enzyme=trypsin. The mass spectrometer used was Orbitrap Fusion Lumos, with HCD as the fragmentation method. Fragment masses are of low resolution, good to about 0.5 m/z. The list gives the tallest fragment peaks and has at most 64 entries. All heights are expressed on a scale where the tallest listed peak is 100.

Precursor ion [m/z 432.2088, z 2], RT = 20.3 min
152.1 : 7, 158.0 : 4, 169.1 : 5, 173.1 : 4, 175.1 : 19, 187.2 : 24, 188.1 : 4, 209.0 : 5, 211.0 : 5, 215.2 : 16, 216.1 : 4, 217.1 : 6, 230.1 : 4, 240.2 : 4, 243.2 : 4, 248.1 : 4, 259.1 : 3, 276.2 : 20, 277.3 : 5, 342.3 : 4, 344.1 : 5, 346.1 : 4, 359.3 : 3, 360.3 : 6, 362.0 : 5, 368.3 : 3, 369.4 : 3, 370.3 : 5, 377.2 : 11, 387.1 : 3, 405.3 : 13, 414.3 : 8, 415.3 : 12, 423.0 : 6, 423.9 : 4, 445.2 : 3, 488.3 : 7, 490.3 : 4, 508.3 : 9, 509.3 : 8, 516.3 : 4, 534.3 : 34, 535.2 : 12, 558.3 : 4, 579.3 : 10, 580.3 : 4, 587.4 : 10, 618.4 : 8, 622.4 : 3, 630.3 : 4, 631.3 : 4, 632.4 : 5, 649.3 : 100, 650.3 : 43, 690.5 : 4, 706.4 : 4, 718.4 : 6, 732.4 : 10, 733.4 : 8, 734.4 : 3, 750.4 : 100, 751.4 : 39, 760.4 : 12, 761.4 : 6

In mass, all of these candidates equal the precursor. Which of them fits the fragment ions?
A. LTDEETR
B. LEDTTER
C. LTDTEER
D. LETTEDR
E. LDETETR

A
Tally of matched b and y ions: 7 for A, 4 for B, 5 for C, 5 for D and 4 for E.

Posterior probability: 99%
Marked peaks:
ion	m/z
y1	175.1
a2	187.2
b2	215.2
y2	276.2
y3	405.3
y4-H2O	516.3
y4	534.3
y4 iso1	535.2
y5-H2O	631.3
y5	649.3
y5 iso1	650.3
y6-H2O	732.4
y6	750.4
y6 iso1	751.4